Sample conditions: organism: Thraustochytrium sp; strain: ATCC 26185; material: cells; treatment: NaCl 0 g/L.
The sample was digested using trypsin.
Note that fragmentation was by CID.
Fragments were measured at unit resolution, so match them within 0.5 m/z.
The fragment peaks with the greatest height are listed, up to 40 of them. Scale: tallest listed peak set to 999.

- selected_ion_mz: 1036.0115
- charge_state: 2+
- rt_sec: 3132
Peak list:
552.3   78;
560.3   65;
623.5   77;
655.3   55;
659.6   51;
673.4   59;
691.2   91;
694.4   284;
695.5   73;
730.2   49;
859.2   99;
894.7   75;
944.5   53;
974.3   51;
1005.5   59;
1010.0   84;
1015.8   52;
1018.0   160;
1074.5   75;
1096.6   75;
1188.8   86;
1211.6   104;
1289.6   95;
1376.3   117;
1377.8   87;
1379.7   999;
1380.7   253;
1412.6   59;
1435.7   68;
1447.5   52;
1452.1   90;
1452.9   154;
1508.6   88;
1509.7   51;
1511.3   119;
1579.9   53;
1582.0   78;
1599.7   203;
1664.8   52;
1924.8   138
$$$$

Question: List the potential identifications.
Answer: GLDSVFYTNSGAEAVENAVK
Probability correct: 0.99
Could also be: none

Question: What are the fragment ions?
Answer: 560.3 (y5), 730.2 (y7), 859.2 (y8), 1074.5 (y11), 1188.8 (y12), 1289.6 (y13), 1412.6 (b14), 1435.7 (y14-NH3), 1452.9 (y14), 1599.7 (y15), 1924.8 (b19)

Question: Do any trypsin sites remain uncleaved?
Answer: It has none.

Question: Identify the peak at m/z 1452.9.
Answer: The peak at m/z 1452.9 is y14: the last 14 residues (YTNSGAEAVENAVK), charge 1+.